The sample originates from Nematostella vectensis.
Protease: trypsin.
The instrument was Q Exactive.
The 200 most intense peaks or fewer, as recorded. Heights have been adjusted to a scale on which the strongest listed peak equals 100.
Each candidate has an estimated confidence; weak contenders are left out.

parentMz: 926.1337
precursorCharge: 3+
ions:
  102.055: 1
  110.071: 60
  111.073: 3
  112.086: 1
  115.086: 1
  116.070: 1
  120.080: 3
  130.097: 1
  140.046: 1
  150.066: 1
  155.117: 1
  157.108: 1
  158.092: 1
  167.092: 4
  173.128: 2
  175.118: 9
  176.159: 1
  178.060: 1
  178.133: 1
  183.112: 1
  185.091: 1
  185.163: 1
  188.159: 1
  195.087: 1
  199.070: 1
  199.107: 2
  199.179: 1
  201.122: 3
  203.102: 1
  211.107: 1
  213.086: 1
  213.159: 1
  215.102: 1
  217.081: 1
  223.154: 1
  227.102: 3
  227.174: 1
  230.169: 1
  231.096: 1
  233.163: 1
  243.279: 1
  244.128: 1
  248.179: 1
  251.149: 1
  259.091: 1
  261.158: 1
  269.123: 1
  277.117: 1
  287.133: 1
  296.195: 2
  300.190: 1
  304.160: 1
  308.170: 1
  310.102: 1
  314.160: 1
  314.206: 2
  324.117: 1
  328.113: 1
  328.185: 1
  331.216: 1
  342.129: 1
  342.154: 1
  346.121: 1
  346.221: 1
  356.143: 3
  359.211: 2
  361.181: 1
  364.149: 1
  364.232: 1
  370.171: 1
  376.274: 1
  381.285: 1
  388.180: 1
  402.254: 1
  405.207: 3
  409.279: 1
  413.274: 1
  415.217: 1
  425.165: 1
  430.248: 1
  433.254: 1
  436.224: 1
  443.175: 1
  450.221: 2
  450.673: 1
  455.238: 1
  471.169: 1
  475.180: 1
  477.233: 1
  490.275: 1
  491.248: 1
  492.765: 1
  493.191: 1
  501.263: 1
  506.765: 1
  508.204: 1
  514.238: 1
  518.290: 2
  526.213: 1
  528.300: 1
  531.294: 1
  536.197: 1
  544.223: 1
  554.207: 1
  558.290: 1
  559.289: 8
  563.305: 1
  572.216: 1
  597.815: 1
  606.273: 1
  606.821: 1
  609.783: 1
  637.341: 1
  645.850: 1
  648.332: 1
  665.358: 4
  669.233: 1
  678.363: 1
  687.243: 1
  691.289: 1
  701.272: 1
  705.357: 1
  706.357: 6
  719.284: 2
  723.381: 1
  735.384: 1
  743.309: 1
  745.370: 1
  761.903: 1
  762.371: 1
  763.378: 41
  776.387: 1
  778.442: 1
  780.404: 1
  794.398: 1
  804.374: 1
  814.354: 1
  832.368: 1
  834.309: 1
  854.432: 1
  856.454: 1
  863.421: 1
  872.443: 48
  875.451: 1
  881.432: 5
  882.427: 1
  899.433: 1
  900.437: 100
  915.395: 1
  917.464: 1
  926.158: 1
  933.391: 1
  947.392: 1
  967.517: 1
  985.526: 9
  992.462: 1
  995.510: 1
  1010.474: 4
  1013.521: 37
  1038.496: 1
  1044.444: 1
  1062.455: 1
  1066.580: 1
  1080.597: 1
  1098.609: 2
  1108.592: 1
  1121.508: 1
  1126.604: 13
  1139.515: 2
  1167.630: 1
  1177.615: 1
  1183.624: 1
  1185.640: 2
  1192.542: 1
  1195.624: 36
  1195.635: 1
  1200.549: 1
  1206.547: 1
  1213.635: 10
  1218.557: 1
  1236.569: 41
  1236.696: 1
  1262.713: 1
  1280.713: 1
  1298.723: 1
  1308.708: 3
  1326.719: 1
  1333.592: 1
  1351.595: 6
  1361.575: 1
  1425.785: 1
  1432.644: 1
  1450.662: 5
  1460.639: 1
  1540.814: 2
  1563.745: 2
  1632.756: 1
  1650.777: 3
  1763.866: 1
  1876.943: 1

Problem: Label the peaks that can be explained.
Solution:
mz,ion
102.055,imm E
110.071,imm H
111.073,imm H M+1
112.086,imm R-NH3
120.080,imm F
157.108,y1-H2O
158.092,y1-NH3
167.092,int(GH-CO)
173.128,int(LS-CO)
175.118,y1
183.112,int(LS-H2O)
185.091,int(DP-CO)
185.163,int(IV-CO)
195.087,int(GH)
199.070,int(ES-H2O)
199.107,int(PE-CO)
199.179,int(LL-CO)
201.122,int(LS)
203.102,int(TE-CO)
213.086,int(DP)
213.159,int(IV)
215.102,int(VD)
217.081,int(ES)
223.154,int(HL-CO)
227.102,int(PE)
227.174,int(LL)
230.169,whole tag
231.096,int(TE)
233.163,int(FI-CO)
251.149,int(HL)
259.091,int(EE)
261.158,int(FI)
277.117,int(EF)
287.133,y2-NH3
296.195,int(LLS-H2O)
300.190,int(SIV)
304.160,y2
308.170,int(GHL)
314.206,int(LLS)
324.117,int(DPE-H2O)
328.113,int(EES-H2O)
328.185,int(IVD)
331.216,a1
342.129,int(DPE)
342.154,int(FGH)
346.121,int(EES)
356.143,int(PEE)
359.211,b1
364.149,int(SEF)
364.232,int(HLL)
388.180,y3-NH3
402.254,a2
405.207,y3
413.274,int(LSIV)
415.217,int(SIVD)
430.248,b2
443.175,int(PEES)
455.238,int(FGHL)
471.169,int(DPEE)
477.233,int(SEFI)
491.248,int(EFIT)
493.191,int(ESEF)
501.263,y4-NH3
518.290,y4
531.294,a3
559.289,b3
572.216,int(PEESE)
609.783,y10-H2O^2
648.332,y5-NH3
665.358,y5
678.363,a4
706.357,b4
719.284,int(PEESEF)
735.384,a5
745.370,b5-H2O
761.903,b12-H2O^2
763.378,b5
776.387,y6-H2O
794.398,y6
863.421,y7-H2O
872.443,a6
881.432,y7
882.427,y7 M+1
900.437,b6
985.526,a7
992.462,y8-H2O
995.510,b7-H2O
1010.474,y8
1013.521,b7
1098.609,a8
1108.592,b8-H2O
1121.508,y9-H2O
1126.604,b8
1139.515,y9
1185.640,a9
1195.624,b9-H2O
1213.635,b9
1218.557,y10-H2O
1236.569,y10
1298.723,a10
1308.708,b10-H2O
1326.719,b10
1333.592,y11-H2O
1351.595,y11
1425.785,b11
1432.644,y12-H2O
1450.662,y12
1540.814,b12
1563.745,y13
1632.756,y14-H2O
1650.777,y14
1763.866,y15
1876.943,y16

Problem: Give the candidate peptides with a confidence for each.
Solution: [TMT6plex]-EAEFGHLLSIVDPEESEFITER (confidence 99%)

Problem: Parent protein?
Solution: C-type lectin domain-containing protein (NEMVEDRAFT_v1g83478, A7RIY1), residues 12 to 33.